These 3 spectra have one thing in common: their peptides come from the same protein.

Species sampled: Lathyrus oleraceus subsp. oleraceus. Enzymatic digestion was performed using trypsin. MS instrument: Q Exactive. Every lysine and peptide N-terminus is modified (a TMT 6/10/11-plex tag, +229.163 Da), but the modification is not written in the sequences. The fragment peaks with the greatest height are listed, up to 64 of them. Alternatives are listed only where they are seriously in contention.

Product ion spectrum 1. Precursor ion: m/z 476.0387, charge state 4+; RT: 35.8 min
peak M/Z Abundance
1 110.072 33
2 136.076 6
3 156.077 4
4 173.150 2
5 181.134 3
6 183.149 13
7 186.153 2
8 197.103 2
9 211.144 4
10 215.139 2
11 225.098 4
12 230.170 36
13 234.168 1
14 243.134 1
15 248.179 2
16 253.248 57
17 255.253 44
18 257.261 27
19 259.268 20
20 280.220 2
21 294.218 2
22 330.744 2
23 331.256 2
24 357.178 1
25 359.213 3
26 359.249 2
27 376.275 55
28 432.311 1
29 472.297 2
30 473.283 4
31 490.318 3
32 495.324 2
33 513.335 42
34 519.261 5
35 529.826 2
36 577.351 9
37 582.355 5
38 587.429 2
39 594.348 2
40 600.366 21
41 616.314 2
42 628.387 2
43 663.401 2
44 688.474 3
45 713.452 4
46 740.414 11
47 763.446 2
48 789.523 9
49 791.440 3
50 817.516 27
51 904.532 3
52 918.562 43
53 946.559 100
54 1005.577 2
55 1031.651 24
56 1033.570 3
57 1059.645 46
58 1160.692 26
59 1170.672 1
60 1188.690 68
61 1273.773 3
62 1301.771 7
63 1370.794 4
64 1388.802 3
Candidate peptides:
- KTEELELSHK	99%
Peak identities:
imm(H)	110.07
internal-SH-CO	197.10
internal-EL-CO	215.14
internal-SH	225.10
tag ion	230.17
internal-EL	243.13
b1++	294.22
y1-NH3	359.25
y1	376.28
y2-H2O	495.32
y2	513.34
y3-H2O	582.36
b1	587.43
y3	600.37
b2	688.47
y4	713.45
a3	789.52
b3	817.52
a4	918.56
b4	946.56
a5	1031.65
b5	1059.65
a6	1160.69
b6-H2O	1170.67
b6	1188.69
a7	1273.77
b7	1301.77
b8-H2O	1370.79
b8	1388.80

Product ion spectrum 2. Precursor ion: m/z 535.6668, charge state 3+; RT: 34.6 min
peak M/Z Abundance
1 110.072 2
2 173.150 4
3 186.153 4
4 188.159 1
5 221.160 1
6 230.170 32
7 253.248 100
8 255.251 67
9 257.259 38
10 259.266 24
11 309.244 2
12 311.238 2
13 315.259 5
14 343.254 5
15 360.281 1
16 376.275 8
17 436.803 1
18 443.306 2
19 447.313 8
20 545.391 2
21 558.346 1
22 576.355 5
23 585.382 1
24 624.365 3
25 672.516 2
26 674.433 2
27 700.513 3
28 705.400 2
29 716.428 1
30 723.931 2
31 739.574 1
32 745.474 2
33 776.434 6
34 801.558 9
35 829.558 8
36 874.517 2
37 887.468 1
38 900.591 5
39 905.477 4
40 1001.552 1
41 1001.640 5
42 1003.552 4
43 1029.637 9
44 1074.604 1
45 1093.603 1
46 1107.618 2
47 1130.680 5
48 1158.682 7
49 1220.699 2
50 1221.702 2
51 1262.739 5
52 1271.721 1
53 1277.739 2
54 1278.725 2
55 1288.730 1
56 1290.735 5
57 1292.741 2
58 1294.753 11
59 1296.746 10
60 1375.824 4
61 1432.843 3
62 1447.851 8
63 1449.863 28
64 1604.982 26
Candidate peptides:
- LKEAEEAK	99%
Peak identities:
tag ion	230.17
a1	315.26
b1	343.25
y1	376.28
y2	447.31
y3-H2O	558.35
y3	576.36
a2	672.52
b2	700.51
y4	705.40
y5	776.43
a3	801.56
b3	829.56
y6-H2O	887.47
b4	900.59
y6	905.48
a5	1001.64
b5	1029.64
a6	1130.68
b6	1158.68
y7	1262.74
p	1604.98

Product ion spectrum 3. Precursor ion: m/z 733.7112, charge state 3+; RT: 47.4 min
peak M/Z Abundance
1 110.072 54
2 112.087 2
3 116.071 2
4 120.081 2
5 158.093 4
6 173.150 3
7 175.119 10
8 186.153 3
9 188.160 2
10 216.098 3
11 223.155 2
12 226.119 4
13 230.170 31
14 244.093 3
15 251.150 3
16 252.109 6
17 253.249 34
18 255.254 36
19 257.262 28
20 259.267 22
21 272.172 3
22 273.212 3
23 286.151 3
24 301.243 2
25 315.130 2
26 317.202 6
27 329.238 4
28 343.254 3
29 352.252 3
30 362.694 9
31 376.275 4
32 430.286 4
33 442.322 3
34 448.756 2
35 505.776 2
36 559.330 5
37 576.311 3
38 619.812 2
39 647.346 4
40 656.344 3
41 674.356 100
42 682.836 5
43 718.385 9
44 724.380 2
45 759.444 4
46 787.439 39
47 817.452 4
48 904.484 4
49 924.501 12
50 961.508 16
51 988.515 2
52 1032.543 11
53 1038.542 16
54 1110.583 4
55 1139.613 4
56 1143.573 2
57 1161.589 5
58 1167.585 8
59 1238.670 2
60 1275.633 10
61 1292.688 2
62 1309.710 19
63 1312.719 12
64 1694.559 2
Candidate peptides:
- SLEDLHNEAGSVAATATQR	99%
Peak identities:
imm(H)	110.07
imm(R-NH3)	112.09
y1-NH3	158.09
y1	175.12
internal-AGS	216.10
internal-LH-CO	223.16
tag ion	230.17
internal-NE	244.09
internal-LH	251.15
internal-HN	252.11
y2-NH3	286.15
internal-NEA	315.13
b1	317.20
b2	430.29
b3	559.33
y5	576.31
b9++	619.81
y6	647.35
b4-H2O	656.34
b4	674.36
b11-H2O++	682.84
y7	718.39
a5	759.44
b5	787.44
y8	817.45
y9	904.48
b6	924.50
y10	961.51
y11	1032.54
b7	1038.54
y12-H2O	1143.57
y12	1161.59
b8	1167.59
y13	1275.63

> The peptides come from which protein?
Uncharacterized protein (KIW84_074098, A0A9D4VSV0, Pisum sativum).

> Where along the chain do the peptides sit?
KTEELELSHK (131-140), SLEDLHNEAGSVAATATQR (452-470), LKEAEEAK (541-548).

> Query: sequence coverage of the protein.
37 of 1360 amino acid residues (3%).